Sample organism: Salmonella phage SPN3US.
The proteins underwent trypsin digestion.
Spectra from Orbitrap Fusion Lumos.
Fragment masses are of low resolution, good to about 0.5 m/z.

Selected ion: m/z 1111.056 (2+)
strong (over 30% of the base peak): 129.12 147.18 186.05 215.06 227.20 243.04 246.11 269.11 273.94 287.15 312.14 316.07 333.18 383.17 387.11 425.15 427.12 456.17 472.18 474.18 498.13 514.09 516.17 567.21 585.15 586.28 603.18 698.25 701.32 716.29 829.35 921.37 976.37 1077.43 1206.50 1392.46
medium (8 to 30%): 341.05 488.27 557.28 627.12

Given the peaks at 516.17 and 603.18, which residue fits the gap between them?
With a residue mass of 87.03, serine (S) matches the gap of 87.01.

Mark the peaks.
129.12 y(1)-H2O
147.18 y(1)
215.06 a(2)
243.04 b(2)
246.11 y(2)
312.14 b(3)-H2O
427.12 b(4)-H2O
472.18 y(4)
488.27 a(5)
498.13 b(5)-H2O
516.17 b(5)
585.15 b(6)-H2O
586.28 y(5)
603.18 b(6)
698.25 b(7)-H2O
701.32 y(6)
716.29 b(7)
829.35 y(7) or b(8)
976.37 y(8)
1077.43 y(9)
1206.50 y(10)
1392.46 y(11) or b(12)

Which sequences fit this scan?
ELSDASLIWETFKDNPEVK
Confidence: very high, 99%

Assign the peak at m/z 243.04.
Ion: b(2). m/z: 243.04. Corresponds to the first 2 residues (EL), charge 1+.

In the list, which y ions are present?
y1, y2, y4, y5, y6, y8, y9 and y10.